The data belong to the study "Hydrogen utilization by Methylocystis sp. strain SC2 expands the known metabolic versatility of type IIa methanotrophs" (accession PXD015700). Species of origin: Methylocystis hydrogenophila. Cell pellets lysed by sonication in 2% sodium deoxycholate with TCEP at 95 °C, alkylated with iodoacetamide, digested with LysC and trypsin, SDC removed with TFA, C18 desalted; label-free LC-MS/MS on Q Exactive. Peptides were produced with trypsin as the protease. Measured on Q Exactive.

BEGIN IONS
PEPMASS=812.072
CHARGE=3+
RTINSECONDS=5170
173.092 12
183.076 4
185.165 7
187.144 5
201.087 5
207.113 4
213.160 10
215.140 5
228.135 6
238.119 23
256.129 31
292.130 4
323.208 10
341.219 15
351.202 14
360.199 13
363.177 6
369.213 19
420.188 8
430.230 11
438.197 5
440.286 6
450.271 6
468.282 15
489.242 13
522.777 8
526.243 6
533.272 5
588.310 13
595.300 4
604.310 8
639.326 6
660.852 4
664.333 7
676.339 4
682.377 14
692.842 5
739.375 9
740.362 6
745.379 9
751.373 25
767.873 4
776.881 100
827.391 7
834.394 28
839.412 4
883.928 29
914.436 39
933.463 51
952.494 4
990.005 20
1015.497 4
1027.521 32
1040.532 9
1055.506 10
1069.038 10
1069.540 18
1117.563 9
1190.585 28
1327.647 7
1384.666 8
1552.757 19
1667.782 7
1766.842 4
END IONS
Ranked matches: {"EAPGTIVVDPAGHYLYYVEAGGR": "very strong, 99%"}
PTMs: none
Chemical formula: C111H164N28O34
Matched intensity: 78%
Bonds covered: 17 of 22
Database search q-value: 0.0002
Precursor neutral mass: 2433.194 Da
Explained peaks: 776.881 = y14^2 | 933.463 = y17^2 | 914.436 = y8 | 1027.521 = y9 | 256.129 = int PGT | 883.928 = y16^2 | 1190.585 = y10 | 834.394 = y15^2 | 751.373 = y7 | 238.119 = int PGT-H2O | 990.005 = y18^2 | 369.213 = int PGTI | 1552.757 = y14 | 1069.540 = y20^2 iso1 | 468.282 = int PGTIV | 489.242 = y5 | 360.199 = y4 | 588.310 = y6 | 173.092 = a2 | 213.160 = int IV | 1069.038 = y20^2 | 1117.563 = y21^2 | 745.379 = y21^3 | 1040.532 = y19^2 | 1384.666 = y12 | 1667.782 = y15 | 185.165 = int IV-CO | 1327.647 = y11 | 363.177 = int PAGH | 526.243 = int PAGHY | 639.326 = int PAGHYL | 692.842 = y12^2 | 438.197 = b5-H2O | 201.087 = b2 | 187.144 = int TI-CO | 215.140 = int TI | 767.873 = y14-H2O^2 | 183.076 = b2-H2O | 1766.842 = y16